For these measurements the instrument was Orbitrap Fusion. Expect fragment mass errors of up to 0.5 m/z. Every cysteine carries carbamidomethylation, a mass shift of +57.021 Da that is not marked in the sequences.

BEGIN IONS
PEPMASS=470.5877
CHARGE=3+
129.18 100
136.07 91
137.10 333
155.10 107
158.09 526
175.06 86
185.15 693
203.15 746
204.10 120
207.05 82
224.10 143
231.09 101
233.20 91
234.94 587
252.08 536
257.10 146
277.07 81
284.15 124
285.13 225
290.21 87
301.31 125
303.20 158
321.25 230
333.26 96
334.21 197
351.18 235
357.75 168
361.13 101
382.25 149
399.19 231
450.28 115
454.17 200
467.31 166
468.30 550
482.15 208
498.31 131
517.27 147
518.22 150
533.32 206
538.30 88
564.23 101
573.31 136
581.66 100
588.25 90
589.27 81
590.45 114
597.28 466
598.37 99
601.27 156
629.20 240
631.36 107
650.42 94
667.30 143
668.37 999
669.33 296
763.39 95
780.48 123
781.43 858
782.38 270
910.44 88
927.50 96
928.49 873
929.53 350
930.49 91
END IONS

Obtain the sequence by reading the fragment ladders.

A precursor at m/z 470.5877 with charge 3+ means a neutral mass of 1408.741 Da.

y series (read from the C-terminus; start 19.018, water plus a proton):
y? 185.15: +166.13 = a gap (residues unknown)
y? 321.25: +136.10 = a gap (residues unknown)
y? 468.30: +147.05 = F
y? 597.28: +128.98 = E
y? 668.37: +71.09 = A
y? 781.43: +113.06 = L/I
y? 928.49: +147.06 = F
Intact peptide (MH+) less the final y ion: 481.26 = a gap (residues unknown)

b ladder from the N-terminus, baseline proton = 1.007:
b2 231.09: +230.08 = tentatively D + D, or E + T, or M + V, order unknown
b4 482.15: +251.06 = tentatively H + N, order unknown
b5 629.20: +147.05 = F

So far the sequence reads {230.08}{251.06}FLAEF{136.10}{166.13}, with masses in place of the unread parts. Each L may be isoleucine.

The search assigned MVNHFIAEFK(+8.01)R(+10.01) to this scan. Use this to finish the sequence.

MV accounts for the 230.08 gap (calc. 230.109).
NH accounts for the 251.06 gap (calc. 251.102).
K(+8.01) accounts for the 136.10 gap (calc. 136.109).
R(+10.01) accounts for the 166.13 gap (calc. 166.109).
Its calculated mass is 1408.740 Da, and the precursor gives 1408.741.

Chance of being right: 99%
Explained peaks: 185.15: y1, 203.15: a2, 231.09: b2, 303.20: y2-H2O, 321.25: y2, 450.28: y3-H2O, 454.17: a4, 468.30: y3, 482.15: b4, 533.32: y8++, 590.45: y9++, 597.28: y4, 598.37: y4 13C, 629.20: b5, 668.37: y5, 669.33: y5 13C, 781.43: y6, 782.38: y6 13C, 928.49: y7, 929.53: y7 13C